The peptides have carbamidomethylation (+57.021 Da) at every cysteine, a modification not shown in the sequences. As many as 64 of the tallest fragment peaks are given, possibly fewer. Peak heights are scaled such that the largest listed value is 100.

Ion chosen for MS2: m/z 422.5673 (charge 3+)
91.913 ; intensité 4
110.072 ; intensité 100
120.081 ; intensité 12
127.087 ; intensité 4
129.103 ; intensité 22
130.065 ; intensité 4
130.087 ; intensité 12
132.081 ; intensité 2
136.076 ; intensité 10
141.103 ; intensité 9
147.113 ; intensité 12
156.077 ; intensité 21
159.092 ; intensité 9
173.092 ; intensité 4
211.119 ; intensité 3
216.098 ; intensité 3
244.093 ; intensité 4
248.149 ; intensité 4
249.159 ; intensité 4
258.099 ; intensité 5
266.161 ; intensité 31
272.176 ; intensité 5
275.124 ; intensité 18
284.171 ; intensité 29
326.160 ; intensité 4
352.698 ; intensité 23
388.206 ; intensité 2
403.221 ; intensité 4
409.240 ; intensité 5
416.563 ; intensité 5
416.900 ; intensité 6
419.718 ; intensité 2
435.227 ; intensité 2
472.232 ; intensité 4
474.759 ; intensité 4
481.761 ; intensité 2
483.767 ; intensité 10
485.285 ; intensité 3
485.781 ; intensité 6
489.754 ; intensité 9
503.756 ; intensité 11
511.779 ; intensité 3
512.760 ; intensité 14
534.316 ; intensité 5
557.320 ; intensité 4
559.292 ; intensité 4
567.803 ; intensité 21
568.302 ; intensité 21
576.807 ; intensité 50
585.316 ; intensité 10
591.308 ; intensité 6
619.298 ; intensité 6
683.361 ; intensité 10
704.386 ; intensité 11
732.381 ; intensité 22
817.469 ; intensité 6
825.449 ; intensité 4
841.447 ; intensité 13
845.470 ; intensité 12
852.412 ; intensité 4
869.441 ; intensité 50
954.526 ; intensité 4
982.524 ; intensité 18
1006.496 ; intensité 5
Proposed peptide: LWREFLHHK
Match confidence: confident, 99%
Not ruled out: none in contention
Modified residues: none; Calculated monoisotopic mass: 1264.6829 Da; Precursor mass error: -2.2 ppm; Explained intensity: 65%; Bonds covered: 7 of 8; Source protein: Alpha-2-macroglobulin receptor-associated protein (LRPAP1, P30533); Position in protein: 172-180; Species: Homo sapiens
Explained peaks: 147.113 is y1 | 284.171 is y2 | 211.119 is y3 2+ | 534.316 is y4 | 483.767 is y7 2+ | 576.807 is y8 2+ | 585.316 is b4 | 732.381 is b5 | 845.470 is b6 | 982.524 is b7 | 129.103 is y1-H2O | 130.087 is y1-NH3 | 266.161 is y2-H2O | 403.221 is y3-H2O | 474.759 is y7-H2O 2+ | 567.803 is y8-H2O 2+ | 272.176 is a2 | 557.320 is a4 | 704.386 is a5 | 817.469 is a6 | 954.526 is a7 | 416.563 is parent-H2O 3+ | 275.124 is internal HH | 388.206 is internal LHH | 472.232 is internal WRE | 619.298 is internal WREF | 110.072 is immonium H | 120.081 is immonium F | 159.092 is immonium W | 416.900 is parent-H2O 3+ M+1 | 568.302 is y8-H2O 2+ M+1

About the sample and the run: This sample is of Homo sapiens origin. Recorded for this sample: strain: U2OS; extract: His10-SUMO-2 conjugate purification (denaturing). The proteins had been digested by trypsin. The method of fragmentation was HCD.